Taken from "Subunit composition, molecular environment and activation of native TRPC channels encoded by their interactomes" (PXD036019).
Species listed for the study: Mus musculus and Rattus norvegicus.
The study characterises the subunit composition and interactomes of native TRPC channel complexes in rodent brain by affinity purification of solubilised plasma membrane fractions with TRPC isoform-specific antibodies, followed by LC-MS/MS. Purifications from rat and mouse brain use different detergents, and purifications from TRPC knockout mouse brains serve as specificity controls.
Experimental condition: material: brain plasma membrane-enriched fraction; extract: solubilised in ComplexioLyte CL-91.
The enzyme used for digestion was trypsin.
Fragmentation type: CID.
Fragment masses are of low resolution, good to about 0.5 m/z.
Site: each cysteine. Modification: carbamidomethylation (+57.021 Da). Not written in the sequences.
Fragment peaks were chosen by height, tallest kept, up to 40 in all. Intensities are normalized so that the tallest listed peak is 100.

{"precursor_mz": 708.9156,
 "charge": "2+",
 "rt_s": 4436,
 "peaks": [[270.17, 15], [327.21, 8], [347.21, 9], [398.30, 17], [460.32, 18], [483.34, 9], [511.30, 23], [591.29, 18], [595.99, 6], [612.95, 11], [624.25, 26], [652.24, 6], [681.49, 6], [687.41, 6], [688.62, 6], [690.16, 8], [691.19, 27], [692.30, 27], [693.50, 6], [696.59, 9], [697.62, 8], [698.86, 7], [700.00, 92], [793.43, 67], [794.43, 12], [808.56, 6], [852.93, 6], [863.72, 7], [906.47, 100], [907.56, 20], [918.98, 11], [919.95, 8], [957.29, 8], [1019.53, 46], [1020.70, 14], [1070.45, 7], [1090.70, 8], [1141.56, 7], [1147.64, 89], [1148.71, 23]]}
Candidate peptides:
#1 LK[+27.9949]GAILTTMLATR [strong]
Mods: formylation on K2; Molecular formula: C62H113N17O18S; Calculated monoisotopic mass: 1415.8170 Da; Error: -0.3 ppm; Intensity explained: 83%; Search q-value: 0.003; Precursor neutral mass: 1415.817 Da; Stretches of unproven order: T12-R13
Peak assignments:
- 906.47: y8
- 700.00: parent-H2O(2+)
- 1147.64: y11
- 793.43: y7
- 1019.53: y9
- 692.30: y6
- 624.25: b6
- 511.30: b5
- 1148.71: y11 M+1
- 907.56: y8 M+1
- 460.32: y4
- 591.29: y5
- 398.30: b4
- 270.17: b2
- 1020.70: y9 M+1
- 794.43: y7 M+1
- 347.21: y3
- 483.34: a5
- 1090.70: y10
- 327.21: b3
- 1141.56: b11
- 693.50: y6 M+1
- 808.56: b8-H2O
- 652.24: y12(2+)